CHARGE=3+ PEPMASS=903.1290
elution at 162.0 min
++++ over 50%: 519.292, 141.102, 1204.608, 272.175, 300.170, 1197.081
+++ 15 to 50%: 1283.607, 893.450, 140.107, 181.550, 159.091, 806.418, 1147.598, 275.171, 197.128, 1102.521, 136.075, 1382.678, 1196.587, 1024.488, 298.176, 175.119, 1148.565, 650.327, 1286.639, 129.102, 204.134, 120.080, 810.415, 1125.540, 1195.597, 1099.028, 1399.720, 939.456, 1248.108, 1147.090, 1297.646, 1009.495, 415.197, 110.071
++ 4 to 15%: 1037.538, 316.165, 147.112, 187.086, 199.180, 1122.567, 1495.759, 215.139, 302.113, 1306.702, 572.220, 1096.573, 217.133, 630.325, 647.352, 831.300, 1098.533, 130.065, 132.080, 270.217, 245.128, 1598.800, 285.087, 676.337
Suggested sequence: IWDTTQK[+56.0262]EHLLK[+56.0262]YEYQPFAGK, probability 0.90
Elemental formula: C128H187N29O36
Precursor error: -1.5 ppm
Intensity explained: 49%
Protein's organism: Homo sapiens
Observed mass: 2706.365 Da
Residues whose order the peaks leave open: T5-L10, P17-F18
Fragment assignments: Imm-H (110.071) | Imm-F (120.080) | y1-H2O (129.102) | Imm-Y (136.075) | y1 (147.112) | Imm-W (159.091) | y2 (204.134) | int. PF-CO (217.133) | int. PF (245.128) | a2 (272.175) | y3 (275.171) | b2 (300.170) | int. WD (302.113) | int. PFA (316.165) | b3 (415.197) | y5 (519.292) | y6-NH3 (630.325) | y6 (647.352) | y7 (810.415) | y8 (939.456) | y16-NH3 2+ (1037.538) | y17 2+ (1096.573) | y9 (1102.521) | y18 2+ (1147.090) | y18 2+ isotope (1147.598) | y19 2+ (1204.608) | y10 (1286.639) | y20 2+ (1297.646) | y11 (1399.720)

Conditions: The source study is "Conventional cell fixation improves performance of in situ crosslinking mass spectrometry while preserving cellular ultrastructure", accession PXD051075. Species listed for the study: Escherichia coli and Homo sapiens. The sample: strain: A549; material: cells; treatment: 4% formaldehyde fixation; dose: 1 mM labeling reagent; time: 30 min labeling; medium: Ham's F-12K with 10% FBS. The peptides result from digestion with trypsin. Spectra were recorded on Orbitrap Eclipse using HCD fragmentation.